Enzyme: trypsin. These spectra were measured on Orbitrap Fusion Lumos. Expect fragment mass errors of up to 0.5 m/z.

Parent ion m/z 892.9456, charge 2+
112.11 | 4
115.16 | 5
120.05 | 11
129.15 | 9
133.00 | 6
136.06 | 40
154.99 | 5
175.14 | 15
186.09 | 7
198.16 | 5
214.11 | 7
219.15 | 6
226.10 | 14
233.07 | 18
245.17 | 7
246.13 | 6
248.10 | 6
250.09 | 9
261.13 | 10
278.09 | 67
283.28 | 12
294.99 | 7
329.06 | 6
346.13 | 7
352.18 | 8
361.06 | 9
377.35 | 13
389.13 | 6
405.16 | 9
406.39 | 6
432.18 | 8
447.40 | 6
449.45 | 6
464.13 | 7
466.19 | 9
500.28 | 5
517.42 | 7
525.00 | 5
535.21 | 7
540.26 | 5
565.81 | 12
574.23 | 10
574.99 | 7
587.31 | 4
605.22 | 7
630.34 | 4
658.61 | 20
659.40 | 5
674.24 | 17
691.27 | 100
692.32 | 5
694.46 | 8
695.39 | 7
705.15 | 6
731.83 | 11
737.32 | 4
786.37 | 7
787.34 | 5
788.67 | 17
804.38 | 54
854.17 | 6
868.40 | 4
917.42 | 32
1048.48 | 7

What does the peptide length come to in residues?
Peptide length = 14 residues.

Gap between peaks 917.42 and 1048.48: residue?
They sit 131.06 apart, and that matches methionine (M) (residue mass 131.04).

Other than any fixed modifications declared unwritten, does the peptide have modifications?
Yes. On the peptide: carbamidomethylation on C5.

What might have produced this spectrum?
YNVSC[Carbamidomethyl]IMILPQYQR
Confidence in the match: almost certain
Alternative assignments: none

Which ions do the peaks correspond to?
691.27 → y5
278.09 → b2
804.38 → y6
917.42 → y7
674.24 → y5-NH3
175.14 → y1
261.13 → b2-NH3
466.19 → y3
250.09 → a2
1048.48 → y8
464.13 → b4
786.37 → y6-H2O
692.32 → y5 13C
868.40 → b7
737.32 → b6

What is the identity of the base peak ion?
Identity of m/z 691.27: y5 - the last 5 residues (PQYQR), charge 1+.